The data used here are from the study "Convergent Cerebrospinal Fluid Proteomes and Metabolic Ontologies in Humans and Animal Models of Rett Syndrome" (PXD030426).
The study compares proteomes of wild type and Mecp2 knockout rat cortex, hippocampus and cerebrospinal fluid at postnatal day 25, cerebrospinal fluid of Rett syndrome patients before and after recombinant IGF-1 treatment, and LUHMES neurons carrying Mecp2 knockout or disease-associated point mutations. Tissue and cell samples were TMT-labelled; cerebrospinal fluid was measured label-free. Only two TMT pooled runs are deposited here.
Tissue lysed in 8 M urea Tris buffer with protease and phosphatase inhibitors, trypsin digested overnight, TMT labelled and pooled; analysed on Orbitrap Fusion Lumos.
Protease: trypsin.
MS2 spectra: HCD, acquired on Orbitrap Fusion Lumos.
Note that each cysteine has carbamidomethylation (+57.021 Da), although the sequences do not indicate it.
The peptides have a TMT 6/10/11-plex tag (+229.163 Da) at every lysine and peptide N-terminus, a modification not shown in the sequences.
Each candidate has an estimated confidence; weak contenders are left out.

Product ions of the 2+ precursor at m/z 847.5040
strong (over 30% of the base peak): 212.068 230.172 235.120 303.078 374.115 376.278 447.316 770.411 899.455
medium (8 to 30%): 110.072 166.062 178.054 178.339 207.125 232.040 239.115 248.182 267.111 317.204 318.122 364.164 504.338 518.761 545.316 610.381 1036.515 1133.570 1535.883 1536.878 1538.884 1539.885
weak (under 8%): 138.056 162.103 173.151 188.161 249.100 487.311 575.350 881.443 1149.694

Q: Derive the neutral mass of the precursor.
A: The m/z less the proton mass (1.00728), all multiplied by 2, is 1692.993 Da.

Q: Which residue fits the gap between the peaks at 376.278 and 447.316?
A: The separation is 71.038, consistent with alanine (A) at residue mass 71.037.

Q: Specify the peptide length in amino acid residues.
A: It has 9 residues.

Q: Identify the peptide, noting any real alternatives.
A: SIDSEKEAK (prob. 0.98)

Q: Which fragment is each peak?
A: 230.172 whole tag, 317.204 b1, 376.278 y1, 447.316 y2, 545.316 b3, 575.350 y6(2+), 1149.694 y6

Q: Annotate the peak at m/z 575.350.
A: m/z 575.350: y6(2+), the last 6 residues (SEKEAK), charge 2+.

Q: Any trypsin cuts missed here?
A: 1, after K6.